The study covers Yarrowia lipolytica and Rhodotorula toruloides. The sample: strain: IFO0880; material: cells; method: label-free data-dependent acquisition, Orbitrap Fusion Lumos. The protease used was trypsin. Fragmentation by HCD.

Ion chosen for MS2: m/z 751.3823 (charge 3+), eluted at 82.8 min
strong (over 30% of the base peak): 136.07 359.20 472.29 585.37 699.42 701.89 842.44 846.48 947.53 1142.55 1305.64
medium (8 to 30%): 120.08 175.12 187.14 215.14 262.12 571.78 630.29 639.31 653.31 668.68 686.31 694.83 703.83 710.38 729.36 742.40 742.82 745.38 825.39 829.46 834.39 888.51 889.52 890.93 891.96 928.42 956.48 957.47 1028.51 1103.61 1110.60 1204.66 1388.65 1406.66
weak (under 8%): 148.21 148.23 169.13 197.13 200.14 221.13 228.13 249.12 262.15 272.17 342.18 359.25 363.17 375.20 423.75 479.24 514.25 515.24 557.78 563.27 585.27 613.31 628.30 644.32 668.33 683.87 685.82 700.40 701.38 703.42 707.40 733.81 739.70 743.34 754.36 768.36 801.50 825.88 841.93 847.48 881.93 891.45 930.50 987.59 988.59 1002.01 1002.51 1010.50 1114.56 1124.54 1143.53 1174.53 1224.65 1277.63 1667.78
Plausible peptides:
* TLYDHVLDANYTFNIIPSR, probability 99%
Formula: C103H154N26O31; Intensity explained: 72%; Backbone bonds with an ion: 15 of 18; Measured neutral mass: 2251.125 Da; Specificity: one end was not made by the enzyme
Ions assigned: 120.08 -> imm F; 136.07 -> imm Y; 175.12 -> y1; 187.14 -> a2; 197.13 -> b2-18; 215.14 -> b2; 221.13 -> internal TF-28; 228.13 -> y4-17^2; 249.12 -> internal TF; 262.12 -> internal FN; 262.15 -> y2; 342.18 -> y3-17; 359.20 -> y3; 363.17 -> internal TFN; 375.20 -> internal FNI; 423.75 -> y7^2; 472.29 -> y4; 479.24 -> b8^2; 563.27 -> b10-17^2; 571.78 -> b10^2; 585.37 -> y5; 630.29 -> b5; 653.31 -> b11^2; 694.83 -> b12-18^2; 699.42 -> y6; 703.83 -> b12^2; 729.36 -> b6; 745.38 -> p-18^3; 768.36 -> b13-18^2; 825.39 -> b14-18^2; 825.88 -> b14-17^2; 829.46 -> y7-17; 834.39 -> b14^2; 842.44 -> b7; 846.48 -> y7; 881.93 -> b15-18^2; 890.93 -> b15^2; 930.50 -> y8-17; 947.53 -> y8; 957.47 -> b8; 1010.50 -> b9-18; 1028.51 -> b9; 1110.60 -> y9; 1124.54 -> b10-18; 1142.55 -> b10; 1224.65 -> y10; 1388.65 -> b12-18; 1406.66 -> b12; 1667.78 -> b14